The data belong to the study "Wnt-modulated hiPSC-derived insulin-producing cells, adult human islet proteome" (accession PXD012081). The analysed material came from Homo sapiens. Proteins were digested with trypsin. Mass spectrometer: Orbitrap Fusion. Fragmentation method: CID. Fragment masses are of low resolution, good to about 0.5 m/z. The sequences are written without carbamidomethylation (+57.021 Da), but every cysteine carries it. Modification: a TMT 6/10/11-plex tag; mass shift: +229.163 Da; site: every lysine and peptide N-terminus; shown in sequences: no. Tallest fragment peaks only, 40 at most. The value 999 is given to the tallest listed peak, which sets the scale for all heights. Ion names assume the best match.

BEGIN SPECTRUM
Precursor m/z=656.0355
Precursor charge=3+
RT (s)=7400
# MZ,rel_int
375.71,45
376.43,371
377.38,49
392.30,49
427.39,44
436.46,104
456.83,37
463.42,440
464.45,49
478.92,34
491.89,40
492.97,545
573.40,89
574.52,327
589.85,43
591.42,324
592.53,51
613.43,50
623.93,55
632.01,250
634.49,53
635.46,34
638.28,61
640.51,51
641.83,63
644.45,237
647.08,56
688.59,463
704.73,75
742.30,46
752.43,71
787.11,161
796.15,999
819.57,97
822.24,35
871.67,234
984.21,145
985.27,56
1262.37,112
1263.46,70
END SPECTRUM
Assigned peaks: y1 at 376.43 | y1 M+1 at 377.38 | b6-H2O²⁺ at 427.39 | b6²⁺ at 436.46 | y2 at 463.42 | y2 M+1 at 464.45 | y6²⁺ at 491.89 | b7²⁺ at 492.97 | y3-H2O at 573.40 | b8²⁺ at 574.52 | y3 at 591.42 | y3 M+1 at 592.53 | b4 at 613.43 | b9²⁺ at 632.01 | b10²⁺ at 688.59 | y4 at 704.73 | b11²⁺ at 752.43 | b12-H2O²⁺ at 787.11 | b12²⁺ at 796.15 | y5 at 819.57 | b6 at 871.67
Candidate: GVQVEEIYDLQSK
Certainty: 99%
Alternatives: none
Elemental formula: C82[13C]8H146N18[15N]2O28
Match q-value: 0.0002
Protein: Ubiquitin carboxyl-terminal hydrolase BAP1 (BAP1, Q92560)
Protein positions: 26-38
Taxon: Homo sapiens
Order taken from the database: G1-V4